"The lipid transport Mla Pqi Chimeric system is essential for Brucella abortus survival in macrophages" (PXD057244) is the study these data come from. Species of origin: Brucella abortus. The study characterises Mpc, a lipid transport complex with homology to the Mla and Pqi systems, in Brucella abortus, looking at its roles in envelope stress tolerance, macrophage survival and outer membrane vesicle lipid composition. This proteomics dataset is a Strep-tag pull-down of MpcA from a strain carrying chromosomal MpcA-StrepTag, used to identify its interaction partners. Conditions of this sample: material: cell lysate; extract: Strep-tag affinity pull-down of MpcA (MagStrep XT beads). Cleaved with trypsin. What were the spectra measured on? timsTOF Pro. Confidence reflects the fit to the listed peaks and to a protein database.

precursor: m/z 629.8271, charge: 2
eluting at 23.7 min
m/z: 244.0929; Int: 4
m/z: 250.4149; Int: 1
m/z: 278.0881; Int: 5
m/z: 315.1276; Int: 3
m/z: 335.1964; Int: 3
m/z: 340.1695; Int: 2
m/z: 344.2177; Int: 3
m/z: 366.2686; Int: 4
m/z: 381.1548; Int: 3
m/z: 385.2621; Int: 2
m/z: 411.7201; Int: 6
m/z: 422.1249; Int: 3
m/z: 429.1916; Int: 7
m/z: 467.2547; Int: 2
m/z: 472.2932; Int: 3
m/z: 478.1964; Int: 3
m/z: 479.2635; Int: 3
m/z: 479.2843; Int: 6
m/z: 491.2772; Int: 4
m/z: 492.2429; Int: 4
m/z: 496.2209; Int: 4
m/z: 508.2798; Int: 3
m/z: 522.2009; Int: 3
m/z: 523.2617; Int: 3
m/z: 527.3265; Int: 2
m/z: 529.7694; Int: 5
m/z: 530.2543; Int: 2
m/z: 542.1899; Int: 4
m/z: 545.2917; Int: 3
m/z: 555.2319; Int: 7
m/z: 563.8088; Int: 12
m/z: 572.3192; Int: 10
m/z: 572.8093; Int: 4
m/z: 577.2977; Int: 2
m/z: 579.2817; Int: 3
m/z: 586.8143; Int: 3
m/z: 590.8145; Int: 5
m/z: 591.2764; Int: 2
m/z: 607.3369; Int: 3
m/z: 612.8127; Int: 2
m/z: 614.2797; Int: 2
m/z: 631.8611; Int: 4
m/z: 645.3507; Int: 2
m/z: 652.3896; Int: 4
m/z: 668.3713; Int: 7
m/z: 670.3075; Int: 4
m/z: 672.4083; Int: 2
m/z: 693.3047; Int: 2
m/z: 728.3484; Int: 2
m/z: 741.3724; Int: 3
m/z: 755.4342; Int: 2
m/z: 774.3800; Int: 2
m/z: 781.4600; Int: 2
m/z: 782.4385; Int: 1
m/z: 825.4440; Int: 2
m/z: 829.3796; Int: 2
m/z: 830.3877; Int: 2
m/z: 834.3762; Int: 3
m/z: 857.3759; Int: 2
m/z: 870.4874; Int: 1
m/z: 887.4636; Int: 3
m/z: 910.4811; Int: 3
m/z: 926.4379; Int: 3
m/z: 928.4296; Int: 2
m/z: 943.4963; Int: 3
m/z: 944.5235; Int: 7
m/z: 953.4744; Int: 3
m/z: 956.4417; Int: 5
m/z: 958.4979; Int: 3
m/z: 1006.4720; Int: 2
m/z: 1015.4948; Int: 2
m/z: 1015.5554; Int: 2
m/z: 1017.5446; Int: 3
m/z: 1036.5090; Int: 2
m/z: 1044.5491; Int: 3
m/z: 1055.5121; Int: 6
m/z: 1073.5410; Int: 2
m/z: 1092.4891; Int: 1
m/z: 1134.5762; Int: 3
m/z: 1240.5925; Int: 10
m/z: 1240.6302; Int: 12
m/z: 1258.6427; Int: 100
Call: DQAYLHEVVGK
Chance of being right: 0.99
Bond coverage: 9 of 10
Precursor neutral mass: 1257.640 Da
Marked peaks: 244.0929: b2, 315.1276: b3, 429.1916: b7²⁺, 478.1964: b4, 479.2635: LHEV internal, 508.2798: y9²⁺, 563.8088: y10-NH3²⁺, 572.3192: y10²⁺, 591.2764: b5, 668.3713: y6, 728.3484: b6, 781.4600: y7, 829.3796: a7, 857.3759: b7, 944.5235: y8, 956.4417: b8, 1015.5554: y9, 1055.5121: b9, 1258.6427: parent